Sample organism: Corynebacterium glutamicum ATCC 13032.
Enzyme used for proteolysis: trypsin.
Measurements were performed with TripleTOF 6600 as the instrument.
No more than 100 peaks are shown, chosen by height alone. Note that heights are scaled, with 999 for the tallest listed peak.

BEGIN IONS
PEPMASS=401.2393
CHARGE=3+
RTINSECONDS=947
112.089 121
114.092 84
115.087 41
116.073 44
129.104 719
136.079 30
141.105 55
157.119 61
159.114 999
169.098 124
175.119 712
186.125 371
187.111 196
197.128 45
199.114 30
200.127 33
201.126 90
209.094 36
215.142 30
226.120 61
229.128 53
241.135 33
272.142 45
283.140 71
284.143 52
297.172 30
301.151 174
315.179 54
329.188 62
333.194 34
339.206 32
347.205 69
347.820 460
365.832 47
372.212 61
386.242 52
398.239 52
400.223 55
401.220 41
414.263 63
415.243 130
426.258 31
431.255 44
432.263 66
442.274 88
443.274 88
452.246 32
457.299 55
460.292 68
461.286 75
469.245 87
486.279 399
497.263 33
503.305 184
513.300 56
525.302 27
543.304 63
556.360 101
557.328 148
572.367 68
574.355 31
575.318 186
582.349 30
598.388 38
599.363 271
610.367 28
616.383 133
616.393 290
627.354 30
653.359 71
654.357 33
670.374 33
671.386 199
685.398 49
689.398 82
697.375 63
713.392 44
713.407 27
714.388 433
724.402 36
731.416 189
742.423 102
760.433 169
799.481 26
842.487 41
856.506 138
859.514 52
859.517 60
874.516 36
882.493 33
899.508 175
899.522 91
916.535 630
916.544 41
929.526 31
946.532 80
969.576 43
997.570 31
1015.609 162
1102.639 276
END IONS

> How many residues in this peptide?
11 residues.

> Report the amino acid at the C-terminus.
Arginine [R].

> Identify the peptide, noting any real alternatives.
* VSVGKDIATRR (99%)

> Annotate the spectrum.
112.089  immonium R-NH3
159.114  a2
169.098  b2-H2O
175.119  y1
186.125  internal-GK
187.111  b2
301.151  internal-GKD
339.206  y9^3+
400.223  internal-VGKD
414.263  y3-H2O
415.243  y3-NH3
432.263  y3
486.279  y4-NH3
503.305  y4
543.304  y10-NH3^2+
598.388  y5-H2O
599.363  y5-NH3
616.393  y5
713.407  y6-H2O
714.388  y6-NH3
731.416  y6
842.487  y7-NH3
859.514  y7
899.508  y8-NH3
916.535  y8
1015.609  y9
1102.639  y10